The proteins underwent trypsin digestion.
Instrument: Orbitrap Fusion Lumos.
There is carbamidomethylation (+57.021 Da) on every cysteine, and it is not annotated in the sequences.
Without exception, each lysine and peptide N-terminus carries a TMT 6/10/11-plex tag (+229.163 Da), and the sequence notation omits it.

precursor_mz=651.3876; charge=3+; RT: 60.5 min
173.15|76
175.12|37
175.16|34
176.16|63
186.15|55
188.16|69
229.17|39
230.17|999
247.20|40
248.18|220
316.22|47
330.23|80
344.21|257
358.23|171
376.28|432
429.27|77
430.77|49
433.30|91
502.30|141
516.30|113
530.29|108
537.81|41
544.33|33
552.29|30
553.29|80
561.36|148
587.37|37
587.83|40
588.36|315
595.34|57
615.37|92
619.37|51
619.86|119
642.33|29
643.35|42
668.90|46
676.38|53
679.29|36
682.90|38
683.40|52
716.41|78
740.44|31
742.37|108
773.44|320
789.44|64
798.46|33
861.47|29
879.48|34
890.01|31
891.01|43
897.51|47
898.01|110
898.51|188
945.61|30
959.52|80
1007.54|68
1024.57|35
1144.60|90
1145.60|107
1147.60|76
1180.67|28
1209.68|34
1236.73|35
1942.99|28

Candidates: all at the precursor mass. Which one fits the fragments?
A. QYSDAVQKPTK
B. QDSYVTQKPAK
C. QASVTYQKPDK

Option C: QASVTYQKPDK. Matched b and y ion counts: 2 for A, 3 for B and 12 for C.

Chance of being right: 0.99
Assignments: 376.28 y1 | 588.36 y3 | 945.61 y4 | 1236.73 y6 | 358.23 b1 | 429.27 b2 | 516.30 b3 | 615.37 b4 | 716.41 b5 | 879.48 b6 | 1007.54 b7 | 682.90 b8^2 | 861.47 b6-H2O | 330.23 a1 | 587.37 a4 | 230.17 whole tag | 683.40 b8^2 13C